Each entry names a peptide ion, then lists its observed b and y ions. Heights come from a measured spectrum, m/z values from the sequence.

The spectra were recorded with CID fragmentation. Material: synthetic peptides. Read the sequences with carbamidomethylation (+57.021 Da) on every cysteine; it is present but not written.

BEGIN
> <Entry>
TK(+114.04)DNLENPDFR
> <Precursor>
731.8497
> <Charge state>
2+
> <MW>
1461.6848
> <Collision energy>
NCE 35
#m/z (Th);I(rel);label
322.187;99;y2
343.677;2;b5^2
344.193;18;b2
389.180;2;y6^2
437.214;4;y3
445.722;2;y7^2
459.220;16;b3
465.220;2;b7^2
502.743;2;y8^2
513.746;1;b8^2
534.267;100;y4
560.257;4;y9^2
571.260;2;b9^2
573.263;8;b4
644.794;7;b10^2
648.310;73;y5
681.326;15;y10^2
686.347;34;b5
777.353;54;y6
815.389;33;b6
890.437;20;y7
929.432;60;b7
1004.480;30;y8
1026.485;3;b8
1119.506;70;y9
1141.512;48;b9
1288.580;8;b10
END

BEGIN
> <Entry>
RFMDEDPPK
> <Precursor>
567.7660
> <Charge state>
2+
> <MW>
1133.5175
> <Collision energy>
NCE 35
#m/z (Th);I(rel);label
244.166;6;y2
341.218;72;y3
550.244;7;b4
585.288;3;y5
679.287;3;b5
794.314;100;b6
END

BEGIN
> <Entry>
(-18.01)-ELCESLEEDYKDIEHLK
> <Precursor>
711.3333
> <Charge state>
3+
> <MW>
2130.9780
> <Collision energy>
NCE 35
#m/z (Th);I(rel);label
225.123;1;b2
377.708;2;y6^2
385.154;24;b3
397.256;2;y3
441.756;2;y7^2
514.197;7;b4
523.287;11;y8^2
526.298;3;y4
580.801;8;y9^2
601.229;5;b5
639.382;3;y5
645.322;12;y10^2
689.795;1;b11^2
754.409;5;y6
766.386;37;y12^2
809.902;100;y13^2
843.355;2;b7
874.423;69;y14^2
882.504;1;y7
936.901;3;b15^2
954.438;9;y15^2
993.443;3;b16^2
1045.568;1;y8
END

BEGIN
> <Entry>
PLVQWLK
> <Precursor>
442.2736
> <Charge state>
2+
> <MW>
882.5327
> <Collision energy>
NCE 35
#m/z (Th);I(rel);label
147.113;5;y1
211.144;26;b2
260.197;3;y2
310.213;7;b3
393.747;2;y6^2
446.276;2;y3
574.335;18;y4
624.350;6;b5
673.403;100;y5
737.434;12;b6
786.487;23;y6
END

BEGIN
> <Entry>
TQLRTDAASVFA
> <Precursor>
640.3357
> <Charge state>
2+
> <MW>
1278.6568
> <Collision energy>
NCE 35
#m/z (Th);I(rel);label
237.123;36;y2
336.192;4;y3
423.224;7;y4
429.227;2;b8^2
469.241;3;y9^2
472.743;6;b9^2
494.261;4;y5
499.299;5;b4
522.278;27;b10^2
525.783;2;y10^2
565.298;5;y6
595.812;96;b11^2
600.346;3;b5
715.373;5;b6
781.373;1;y8
786.410;9;b7
857.448;28;b8
937.474;2;y9
944.480;14;b9
1043.548;100;b10
END